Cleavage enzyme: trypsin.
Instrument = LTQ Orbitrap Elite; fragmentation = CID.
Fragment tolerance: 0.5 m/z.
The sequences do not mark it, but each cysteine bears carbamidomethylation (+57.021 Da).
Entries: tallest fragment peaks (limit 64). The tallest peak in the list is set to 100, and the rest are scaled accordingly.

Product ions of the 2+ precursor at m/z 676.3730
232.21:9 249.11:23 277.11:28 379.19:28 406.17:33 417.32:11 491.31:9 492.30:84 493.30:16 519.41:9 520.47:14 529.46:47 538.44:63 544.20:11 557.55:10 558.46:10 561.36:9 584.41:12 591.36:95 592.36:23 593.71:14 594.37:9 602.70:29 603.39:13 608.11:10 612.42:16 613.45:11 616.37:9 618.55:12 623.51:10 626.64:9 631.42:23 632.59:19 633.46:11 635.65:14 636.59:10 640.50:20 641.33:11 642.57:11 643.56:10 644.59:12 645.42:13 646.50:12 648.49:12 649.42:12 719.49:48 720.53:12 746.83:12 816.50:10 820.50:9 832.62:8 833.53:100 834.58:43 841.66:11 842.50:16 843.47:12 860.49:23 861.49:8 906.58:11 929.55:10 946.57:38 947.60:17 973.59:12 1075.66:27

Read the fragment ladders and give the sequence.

The neutral mass calculated from the precursor m/z 676.3730 and charge 2+ is 1350.731 Da.

We read the y series from the C-terminus, starting from water plus a proton (19.018):
y2 232.21: +213.19 = a gap consistent with G + R, or N + V
y3 379.19: +146.98 = F
y4 492.30: +113.11 = L/I
y5 591.36: +99.06 = V
y6 719.49: +128.13 = K/Q
y7 833.53: +114.04 = N
y8 946.57: +113.04 = L/I
y9 1075.66: +129.09 = E
Delta mass, final y ion to intact peptide (MH+): 276.08 = a gap consistent with E + F, or E + M(+15.99), or L/I + Y

b-ion ladder, read starting at the N-terminus, from a single proton (1.007):
b2 277.11: +276.10 = a gap consistent with E + F, or E + M(+15.99), or L/I + Y
b3 406.17: +129.06 = E
b? 860.49: +454.32 = unidentified residues
b? 973.59: +113.10 = L/I
Delta (MH+ - H2O - last b): 360.14 = unidentified residues

Together the steps give [gap 276.10]ELN(K/Q)VLF[gap 213.19], with each open stretch written as its mass. Each L may be isoleucine.

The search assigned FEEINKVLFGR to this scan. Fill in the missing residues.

276.10 = FE (calculated 276.111)
213.19 = GR (calculated 213.123)
Total: 1350.730 Da calculated, 1350.731 Da from the precursor.

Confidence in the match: 99%
Annotation: {"232.21": "y2+", "379.19": "y3+", "492.30": "y4+", "591.36": "y5+", "719.49": "y6+", "833.53": "y7+", "417.32": "y7++", "946.57": "y8+", "1075.66": "y9+", "538.44": "y9++", "277.11": "b2+", "406.17": "b3+", "860.49": "b7+", "973.59": "b8+", "816.50": "y7-NH3+", "929.55": "y8-NH3+", "529.46": "y9-H2O++", "842.50": "b7-H2O+", "249.11": "a2+", "491.31": "a4+", "493.30": "y4+ isotope", "592.36": "y5+ isotope", "720.53": "y6+ isotope", "834.58": "y7+ isotope", "861.49": "b7+ isotope", "947.60": "y8+ isotope"}